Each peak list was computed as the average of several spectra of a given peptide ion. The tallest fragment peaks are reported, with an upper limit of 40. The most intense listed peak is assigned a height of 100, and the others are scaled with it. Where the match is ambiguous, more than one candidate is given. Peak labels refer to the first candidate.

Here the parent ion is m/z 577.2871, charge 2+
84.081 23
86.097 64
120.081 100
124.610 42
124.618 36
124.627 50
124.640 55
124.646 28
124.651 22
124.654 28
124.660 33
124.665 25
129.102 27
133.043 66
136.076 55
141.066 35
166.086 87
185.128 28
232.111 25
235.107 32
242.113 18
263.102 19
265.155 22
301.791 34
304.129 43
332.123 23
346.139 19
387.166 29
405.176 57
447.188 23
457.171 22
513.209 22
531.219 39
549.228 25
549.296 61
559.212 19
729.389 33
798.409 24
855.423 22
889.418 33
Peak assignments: 166.09: y1, 265.16: y2, 729.39: b7, 889.42: b8, 84.08: imm(K-NH3), 86.10: imm(L/I), 120.08: imm(F), 133.04: imm(C(cam))
First choice: KLSNNTAC(cam)VF 0.90
Modified residues: carbamidomethylation on C8; Chemical formula: C49H80N14O16S; Cleavages seen: 3 of 9; Organism: Escherichia coli; Order not shown by the fragments: K1-A7

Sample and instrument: The sample derives from Escherichia coli. The method of fragmentation was HCD.